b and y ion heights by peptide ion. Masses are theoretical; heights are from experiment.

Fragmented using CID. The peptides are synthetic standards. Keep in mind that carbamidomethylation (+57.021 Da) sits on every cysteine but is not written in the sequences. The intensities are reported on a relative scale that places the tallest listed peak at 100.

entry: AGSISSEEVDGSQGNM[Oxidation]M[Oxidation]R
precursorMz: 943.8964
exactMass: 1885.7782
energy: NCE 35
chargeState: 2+
mz: [322.154, 329.182, 416.214, 469.190, 503.246, 514.200, 563.734, 583.233, 628.256, 632.289, 640.254, 692.777, 736.293, 761.331, 768.313, 779.809, 836.351, 855.345, 860.400, 908.378, 912.366, 975.427, 1027.393, 1032.448, 1119.480, 1126.462, 1247.539, 1255.504, 1304.560, 1384.547, 1418.603, 1471.579, 1558.611, 1565.638, 1712.674]
int: [2, 1, 1, 3, 2, 3, 1, 3, 1, 3, 22, 1, 2, 8, 13, 6, 7, 17, 21, 3, 35, 12, 100, 6, 2, 25, 6, 19, 2, 7, 3, 6, 6, 1, 3]
assignment: ["y2", "b4", "b5", "y3", "b6", "y9++", "y10++", "y4", "y11++", "b7", "y5", "y12++", "y13++", "b8", "y6", "y14++", "y15++", "y7", "b9", "y17++", "y8", "b10", "y9", "b11", "b12", "y10", "b13", "y11", "b14", "y12", "b15", "y13", "y14", "b16", "b17"]

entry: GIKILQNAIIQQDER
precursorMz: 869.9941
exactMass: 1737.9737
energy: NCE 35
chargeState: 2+
mz: [299.208, 304.162, 384.242, 412.292, 419.188, 451.241, 476.303, 525.376, 532.845, 547.247, 653.434, 664.352, 675.306, 718.417, 720.894, 767.477, 784.941, 788.390, 838.515, 901.474, 951.599, 972.511, 1064.683, 1086.554, 1192.741, 1214.612, 1320.800, 1327.696, 1435.827, 1440.781, 1564.869, 1568.875]
int: [1, 7, 1, 6, 2, 1, 1, 5, 1, 5, 5, 1, 15, 1, 1, 3, 14, 20, 100, 12, 7, 10, 9, 12, 4, 12, 2, 15, 8, 6, 2, 1]
assignment: ["b3", "y2", "b7++", "b4", "y3", "y7++", "b9++", "b5", "b10++", "y4", "b6", "y11++", "y5", "b13++", "y12++", "b7", "y13++", "y6", "b8", "y7", "b9", "y8", "b10", "y9", "b11", "y10", "b12", "y11", "b13", "y12", "b14", "y13"]

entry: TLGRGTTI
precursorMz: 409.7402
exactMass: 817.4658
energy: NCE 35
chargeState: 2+
mz: [132.102, 215.139, 233.150, 243.145, 272.160, 293.669, 302.674, 334.197, 344.193, 359.216, 428.262, 485.283, 547.320, 586.331, 604.341, 687.378, 717.425]
int: [4, 26, 7, 1, 1, 1, 1, 1, 3, 5, 2, 1, 1, 11, 100, 17, 1]
assignment: ["y1", "b2", "y2", "b5++", "b3", "b6++", "y6++", "y3", "b7++", "y7++", "b4", "b5", "y5", "b6", "y6", "b7", "y7"]

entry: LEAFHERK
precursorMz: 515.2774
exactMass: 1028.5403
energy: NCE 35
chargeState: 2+
mz: [147.113, 243.134, 285.161, 303.214, 314.171, 358.696, 364.174, 394.214, 432.257, 442.225, 458.735, 461.239, 569.315, 598.298, 716.384, 727.341, 787.421, 883.442, 916.464]
int: [1, 23, 13, 28, 13, 12, 2, 100, 17, 17, 25, 12, 27, 10, 24, 22, 39, 9, 2]
assignment: ["y1", "b2", "y4++", "y2", "b3", "y5++", "b6++", "y6++", "y3", "b7++", "y7++", "b4", "y4", "b5", "y5", "b6", "y6", "b7", "y7"]

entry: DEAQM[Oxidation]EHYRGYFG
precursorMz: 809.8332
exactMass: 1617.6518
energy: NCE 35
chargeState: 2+
mz: [245.077, 316.114, 386.171, 429.158, 443.193, 444.173, 450.212, 514.733, 588.741, 591.208, 599.294, 617.251, 687.798, 698.783, 720.250, 752.320, 762.357, 772.317, 857.309, 899.416, 1020.373, 1028.458, 1175.494, 1176.474, 1233.495, 1303.552, 1374.590, 1396.559, 1503.632]
int: [4, 4, 1, 1, 1, 2, 1, 1, 14, 4, 24, 21, 55, 100, 20, 45, 35, 88, 15, 27, 13, 17, 13, 12, 2, 2, 2, 3, 1]
assignment: ["b2", "b3", "y3", "b7++", "y4", "b4", "y7++", "y8++", "b9++", "b5", "y5", "b10++", "y11++", "b11++", "b6", "y12++", "y6", "b12++", "b7", "y7", "b8", "y8", "y9", "b9", "b10", "y10", "y11", "b11", "y12"]

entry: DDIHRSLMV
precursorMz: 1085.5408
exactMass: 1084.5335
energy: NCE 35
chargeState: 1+
mz: [344.145, 362.211, 449.243, 481.204, 605.344, 637.305, 724.337, 742.403, 837.421, 855.487, 968.462, 970.514]
int: [1, 1, 1, 2, 2, 4, 1, 3, 4, 100, 10, 53]
assignment: ["b3", "y3", "y4", "b4", "y5", "b5", "b6", "y6", "b7", "y7", "b8", "y8"]

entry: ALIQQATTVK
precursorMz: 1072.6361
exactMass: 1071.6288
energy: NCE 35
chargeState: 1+
mz: [298.213, 347.229, 426.271, 448.277, 519.314, 554.330, 625.367, 647.372, 726.414, 775.431, 827.462, 888.515, 926.531, 1001.599]
int: [1, 8, 15, 66, 76, 55, 100, 62, 40, 64, 38, 54, 71, 5]
assignment: ["b3", "y3", "b4", "y4", "y5", "b5", "b6", "y6", "b7", "y7", "b8", "y8", "b9", "y9"]

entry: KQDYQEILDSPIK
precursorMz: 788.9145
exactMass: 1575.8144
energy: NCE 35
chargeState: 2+
mz: [257.161, 260.197, 357.250, 372.188, 393.242, 396.680, 444.282, 453.222, 509.764, 521.793, 535.251, 559.309, 567.277, 603.324, 610.793, 659.320, 663.310, 672.393, 715.862, 724.867, 785.477, 792.352, 905.436, 914.519, 1018.520, 1042.578, 1133.547, 1205.641, 1220.579, 1317.632, 1320.668, 1430.716, 1448.727]
int: [3, 3, 13, 8, 1, 1, 97, 1, 1, 1, 4, 17, 1, 1, 1, 2, 3, 33, 18, 15, 1, 2, 16, 24, 12, 17, 100, 32, 12, 1, 46, 13, 29]
assignment: ["b2", "y2", "y3", "b3", "y7++", "b6++", "y4", "b7++", "b8++", "y9++", "b4", "y5", "b9++", "y10++", "b10++", "b11++", "b5", "y6", "b12++", "y12++", "y7", "b6", "b7", "y8", "b8", "y9", "b9", "y10", "b10", "b11", "y11", "b12", "y12"]

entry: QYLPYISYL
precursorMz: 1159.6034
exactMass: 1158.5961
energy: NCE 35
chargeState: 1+
mz: [382.197, 405.213, 495.281, 502.266, 658.345, 665.329, 755.397, 778.413, 865.445, 868.482, 1028.509, 1031.545]
int: [1, 4, 2, 5, 1, 10, 100, 33, 12, 23, 31, 1]
assignment: ["y3", "b3", "y4", "b4", "y5", "b5", "y6", "b6", "b7", "y7", "b8", "y8"]

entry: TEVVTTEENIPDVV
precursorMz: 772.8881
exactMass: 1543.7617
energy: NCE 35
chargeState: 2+
mz: [217.155, 231.098, 330.166, 332.182, 429.234, 530.282, 542.318, 631.330, 656.361, 760.372, 785.404, 889.415, 914.447, 1003.458, 1015.494, 1116.542, 1213.595, 1215.610, 1314.679, 1328.622, 1427.690]
int: [1, 1, 5, 1, 65, 4, 67, 5, 67, 11, 2, 4, 6, 3, 4, 100, 2, 2, 1, 4, 1]
assignment: ["y2", "b2", "b3", "y3", "y4", "b5", "y5", "b6", "y6", "b7", "y7", "b8", "y8", "b9", "y9", "y10", "b11", "y11", "y12", "b12", "b13"]

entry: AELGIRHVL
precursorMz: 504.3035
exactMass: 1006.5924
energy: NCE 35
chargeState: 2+
mz: [201.087, 231.170, 262.669, 314.171, 319.211, 320.692, 347.722, 368.229, 371.193, 389.222, 404.264, 438.756, 468.785, 484.277, 524.330, 637.414, 640.378, 694.436, 777.437, 807.520, 876.505, 936.562]
int: [14, 6, 1, 3, 1, 1, 11, 6, 4, 34, 74, 100, 7, 2, 18, 8, 8, 39, 38, 22, 2, 1]
assignment: ["b2", "y2", "y4++", "b3", "y5++", "b6++", "y6++", "y3", "b4", "b7++", "y7++", "b8++", "y8++", "b5", "y4", "y5", "b6", "y6", "b7", "y7", "b8", "y8"]

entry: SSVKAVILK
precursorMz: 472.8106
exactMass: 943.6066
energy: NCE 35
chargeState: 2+
mz: [147.113, 175.071, 237.140, 260.197, 272.197, 274.140, 336.244, 343.216, 373.281, 385.779, 402.235, 429.295, 543.386, 572.340, 671.481, 685.424, 770.550, 798.508, 857.582]
int: [30, 8, 1, 48, 1, 2, 10, 2, 18, 82, 5, 39, 100, 24, 85, 68, 33, 71, 1]
assignment: ["y1", "b2", "b5++", "y2", "y5++", "b3", "y6++", "b7++", "y3", "y7++", "b4", "y8++", "y5", "b6", "y6", "b7", "y7", "b8", "y8"]

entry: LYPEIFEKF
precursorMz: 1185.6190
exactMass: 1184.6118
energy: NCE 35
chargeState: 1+
mz: [374.207, 423.224, 503.250, 570.292, 616.334, 683.376, 763.403, 812.419, 892.445, 909.472, 1020.540, 1072.535]
int: [3, 4, 9, 20, 52, 13, 19, 1, 41, 100, 16, 4]
assignment: ["b3", "y3", "b4", "y4", "b5", "y5", "b6", "y6", "b7", "y7", "b8", "y8"]

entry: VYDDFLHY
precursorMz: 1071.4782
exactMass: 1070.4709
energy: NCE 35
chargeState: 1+
mz: [319.140, 378.166, 432.224, 493.193, 579.293, 640.261, 694.320, 753.345, 809.346, 890.404, 972.410]
int: [12, 2, 6, 1, 8, 3, 13, 11, 8, 100, 2]
assignment: ["y2", "b3", "y3", "b4", "y4", "b5", "y5", "b6", "y6", "b7", "y7"]